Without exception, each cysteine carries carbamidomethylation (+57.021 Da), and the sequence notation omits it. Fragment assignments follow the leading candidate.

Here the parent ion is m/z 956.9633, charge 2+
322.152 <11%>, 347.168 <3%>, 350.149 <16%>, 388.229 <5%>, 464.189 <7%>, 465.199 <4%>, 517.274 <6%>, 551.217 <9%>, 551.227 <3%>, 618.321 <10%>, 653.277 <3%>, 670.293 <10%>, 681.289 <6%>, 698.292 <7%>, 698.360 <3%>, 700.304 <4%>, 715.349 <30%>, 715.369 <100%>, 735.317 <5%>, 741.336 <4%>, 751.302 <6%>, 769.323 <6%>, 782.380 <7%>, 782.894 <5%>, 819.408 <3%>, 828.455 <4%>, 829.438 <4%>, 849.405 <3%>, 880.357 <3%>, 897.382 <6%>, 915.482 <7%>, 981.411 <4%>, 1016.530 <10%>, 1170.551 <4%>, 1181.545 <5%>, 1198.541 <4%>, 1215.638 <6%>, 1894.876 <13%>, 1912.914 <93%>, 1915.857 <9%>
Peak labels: a2 at 322.152 | int FAQ at 347.168 | b2 at 350.149 | y3 at 388.229 | b3 at 464.189 | y4 at 517.274 | b4 at 551.227 | y5 at 618.321 | a5 at 670.293 | b5 at 698.292 | y6 at 715.369 | a6 at 741.336 | b6-H2O at 751.302 | b6 at 769.323 | y14++ at 782.380 | y7 at 828.455 | b7-NH3 at 880.357 | b7 at 897.382 | y8 at 915.482 | b8-NH3 at 981.411 | y9 at 1016.530 | a10 at 1170.551 | b10-NH3 at 1181.545 | b10 at 1198.541 | y11 at 1215.638 | p at 1912.914
Suggested sequence: YWNSFAQTSIPTENVR
Match probability: 99%
Mods: none; Chemical formula: C86H125N23O27; Share of listed intensity explained: 77%; Bond coverage: 12 of 15; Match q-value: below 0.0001; Source protein: 2-succinyl-5-enolpyruvyl-6-hydroxy-3-cyclohexene-1-carboxylate synthase (menD, B2UPN5); Residues: 373-388; Species: Akkermansia muciniphila; Order taken from the database: Y1-W2, N14-R16

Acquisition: The sample is from Akkermansia muciniphila ATCC BAA-835. The protein sample was treated with trypsin for digestion. The spectra were recorded on timsTOF Pro.